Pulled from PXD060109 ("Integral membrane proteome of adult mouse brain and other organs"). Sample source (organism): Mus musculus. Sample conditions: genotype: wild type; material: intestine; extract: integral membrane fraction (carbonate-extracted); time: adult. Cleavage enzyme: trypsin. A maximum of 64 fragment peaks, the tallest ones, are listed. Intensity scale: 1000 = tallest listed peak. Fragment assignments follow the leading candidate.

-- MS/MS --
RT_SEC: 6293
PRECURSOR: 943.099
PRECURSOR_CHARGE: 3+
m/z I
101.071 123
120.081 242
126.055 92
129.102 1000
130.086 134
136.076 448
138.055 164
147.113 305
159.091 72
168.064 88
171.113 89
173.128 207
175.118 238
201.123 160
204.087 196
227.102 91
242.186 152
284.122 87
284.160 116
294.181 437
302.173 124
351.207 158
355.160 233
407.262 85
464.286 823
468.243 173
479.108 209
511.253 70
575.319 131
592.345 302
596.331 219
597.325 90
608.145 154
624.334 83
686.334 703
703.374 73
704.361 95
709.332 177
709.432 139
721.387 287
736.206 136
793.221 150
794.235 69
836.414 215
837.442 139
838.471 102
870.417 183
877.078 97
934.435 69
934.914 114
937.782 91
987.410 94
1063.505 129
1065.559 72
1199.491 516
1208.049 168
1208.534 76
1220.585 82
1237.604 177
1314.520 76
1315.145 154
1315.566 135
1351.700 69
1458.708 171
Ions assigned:
y(1)-H2O 129.102
y(4) 464.286
y(10) 1199.491
imm Y 136.076
y(2) 294.181
y(1) 147.113
y(5) 592.345
y(6) 721.387
imm F 120.081
PEGA internal 355.160
y(7) 836.414
DPDC[Trioxidation] internal 479.108
b(12) 1237.604
PEGAI internal 468.243
b(2) 242.186
b(7) 709.432
PDC[Trioxidation]DEQ internal 736.206
y(1)-NH3 130.086
y(5)-NH3 575.319
imm Q 101.071
y(6)-NH3 704.361
y(8) 987.410
PE internal 227.102
GL internal 171.113
PEG internal 284.122
y(3) 407.262
b(12)-NH3 1220.585
y(11) 1314.520
y(6)-H2O 703.374
b(10) 1065.559
Likeliest peptide: IKPEGAIQNNDGLYDPDC[Trioxidation]DEQGLFK (fairly confident, 90%)
Mods: trioxidation on C18 | Chemical formula: C120H183N31O46S | Share of listed intensity explained: 58% | Species: Mus musculus | Order not fixed by the main ion series: I1-K2, P3-I7, Q8-N10, D11-G12, L13-Y14, P16-D17